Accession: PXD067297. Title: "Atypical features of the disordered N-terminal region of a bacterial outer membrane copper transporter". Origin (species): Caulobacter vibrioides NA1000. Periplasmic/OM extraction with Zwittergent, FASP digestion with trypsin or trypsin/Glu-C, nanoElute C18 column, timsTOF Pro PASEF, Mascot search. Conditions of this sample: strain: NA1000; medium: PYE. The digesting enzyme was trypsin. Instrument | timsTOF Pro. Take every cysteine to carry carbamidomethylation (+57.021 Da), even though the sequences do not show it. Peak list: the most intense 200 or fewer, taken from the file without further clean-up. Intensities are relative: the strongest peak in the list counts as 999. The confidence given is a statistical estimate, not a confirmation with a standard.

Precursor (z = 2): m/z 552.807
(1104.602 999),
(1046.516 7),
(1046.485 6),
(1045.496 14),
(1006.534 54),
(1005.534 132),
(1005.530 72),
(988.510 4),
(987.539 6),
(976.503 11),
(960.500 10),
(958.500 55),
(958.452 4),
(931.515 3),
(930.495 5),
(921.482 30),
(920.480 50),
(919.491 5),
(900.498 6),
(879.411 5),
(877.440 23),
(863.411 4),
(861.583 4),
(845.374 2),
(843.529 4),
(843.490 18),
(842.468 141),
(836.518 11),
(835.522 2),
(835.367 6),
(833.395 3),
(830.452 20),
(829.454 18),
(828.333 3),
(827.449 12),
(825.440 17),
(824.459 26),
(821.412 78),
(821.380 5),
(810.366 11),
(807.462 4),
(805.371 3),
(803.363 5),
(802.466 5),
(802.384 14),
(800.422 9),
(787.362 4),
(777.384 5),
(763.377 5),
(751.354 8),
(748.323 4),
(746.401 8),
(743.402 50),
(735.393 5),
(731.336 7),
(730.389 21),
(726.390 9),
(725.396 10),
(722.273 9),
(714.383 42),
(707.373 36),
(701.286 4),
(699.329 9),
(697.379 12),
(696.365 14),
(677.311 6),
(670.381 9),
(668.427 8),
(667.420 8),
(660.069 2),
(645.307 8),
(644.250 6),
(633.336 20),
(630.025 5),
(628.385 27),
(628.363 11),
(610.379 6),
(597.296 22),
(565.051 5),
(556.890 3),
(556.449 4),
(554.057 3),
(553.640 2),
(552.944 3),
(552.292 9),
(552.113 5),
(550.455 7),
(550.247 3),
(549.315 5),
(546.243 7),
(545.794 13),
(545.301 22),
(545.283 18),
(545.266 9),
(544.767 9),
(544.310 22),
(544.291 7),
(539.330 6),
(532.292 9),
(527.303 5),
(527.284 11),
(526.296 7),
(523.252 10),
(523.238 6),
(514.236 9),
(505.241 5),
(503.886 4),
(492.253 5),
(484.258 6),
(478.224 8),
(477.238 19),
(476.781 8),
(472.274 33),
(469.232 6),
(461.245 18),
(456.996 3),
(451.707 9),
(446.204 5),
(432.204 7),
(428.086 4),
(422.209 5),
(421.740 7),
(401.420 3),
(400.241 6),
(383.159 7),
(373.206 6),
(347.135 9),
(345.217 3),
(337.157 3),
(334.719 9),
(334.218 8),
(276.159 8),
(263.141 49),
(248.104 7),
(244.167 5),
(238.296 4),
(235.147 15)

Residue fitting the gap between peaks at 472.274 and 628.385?
Taking the difference yields 156.111, in agreement with arginine (R), residue mass 156.101.

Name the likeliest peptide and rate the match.
- VYVDRPVEK	99%

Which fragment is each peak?
276.159 y2, 472.274 y4, 628.385 y5, 743.402 y6, 842.468 y7, 421.740 y7²⁺, 1005.534 y8, 263.141 b2, 477.238 b4, 633.336 b5, 730.389 b6, 829.454 b7, 958.500 b8, 610.379 y5-H2O, 725.396 y6-H2O, 726.390 y6-NH3, 824.459 y7-H2O, 825.440 y7-NH3, 987.539 y8-H2O, 988.510 y8-NH3, 235.147 a2, 334.218 a3, 544.291 p-NH3²⁺, 1104.602 p, 1006.534 y8+i
Probably mixed in: ANVNYQATPK (2+, m/z 553.29): 244.167 y2, 544.310 y5, 707.373 y6, 821.412 y7, 920.480 y8